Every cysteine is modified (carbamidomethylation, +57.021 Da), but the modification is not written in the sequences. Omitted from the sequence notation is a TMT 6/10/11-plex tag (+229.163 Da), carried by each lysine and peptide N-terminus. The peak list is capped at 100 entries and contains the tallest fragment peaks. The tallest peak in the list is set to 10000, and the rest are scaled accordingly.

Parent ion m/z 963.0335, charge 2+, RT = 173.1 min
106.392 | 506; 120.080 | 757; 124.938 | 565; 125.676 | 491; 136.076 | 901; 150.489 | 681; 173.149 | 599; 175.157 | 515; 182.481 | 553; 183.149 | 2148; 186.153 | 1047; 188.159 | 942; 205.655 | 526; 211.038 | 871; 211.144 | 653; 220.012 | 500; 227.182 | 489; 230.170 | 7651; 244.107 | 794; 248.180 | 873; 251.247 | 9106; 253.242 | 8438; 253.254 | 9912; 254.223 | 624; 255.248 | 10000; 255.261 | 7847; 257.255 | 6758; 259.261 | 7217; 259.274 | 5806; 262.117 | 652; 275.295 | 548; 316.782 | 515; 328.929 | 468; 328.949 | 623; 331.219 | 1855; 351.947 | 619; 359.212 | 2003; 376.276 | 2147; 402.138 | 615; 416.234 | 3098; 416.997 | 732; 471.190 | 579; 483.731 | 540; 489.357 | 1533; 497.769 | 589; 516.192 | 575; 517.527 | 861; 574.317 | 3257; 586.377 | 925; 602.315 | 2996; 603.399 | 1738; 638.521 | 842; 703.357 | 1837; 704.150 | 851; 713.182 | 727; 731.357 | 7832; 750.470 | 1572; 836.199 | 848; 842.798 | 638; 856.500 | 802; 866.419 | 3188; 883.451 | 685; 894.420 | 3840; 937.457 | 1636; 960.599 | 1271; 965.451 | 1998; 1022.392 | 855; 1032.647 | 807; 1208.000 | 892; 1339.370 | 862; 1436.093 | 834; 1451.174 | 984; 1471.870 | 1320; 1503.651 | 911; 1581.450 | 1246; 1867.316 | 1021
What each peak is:
mz,ion
120.08,F immonium
136.08,Y immonium
230.17,whole tag
331.22,a(1)
359.21,b(1)
376.28,y(1)
416.23,b(2)
489.36,y(2)
574.32,a(3)
586.38,y(3)-NH3
602.32,b(3)
603.40,y(3)
703.36,a(4)
731.36,b(4)
750.47,y(4)
866.42,a(5)
894.42,b(5)
937.46,a(6)
960.60,y(6)
965.45,b(6)
Call: EGWEYAPLFNLK (0.99)
Explained intensity: 34%
Cleavages seen: 10 of 11

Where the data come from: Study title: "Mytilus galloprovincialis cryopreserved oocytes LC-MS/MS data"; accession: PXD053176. Species sampled: Mytilus galloprovincialis. Sample conditions: material: oocytes; multiplexed conditions: seawater control, DMSO 1.5 M, ethylene glycol 1.5 M, each cryoprotectant with flash freezing or monitored slow freezing; fraction: 6. The digest was prepared with trypsin. MS used: LTQ Orbitrap Elite.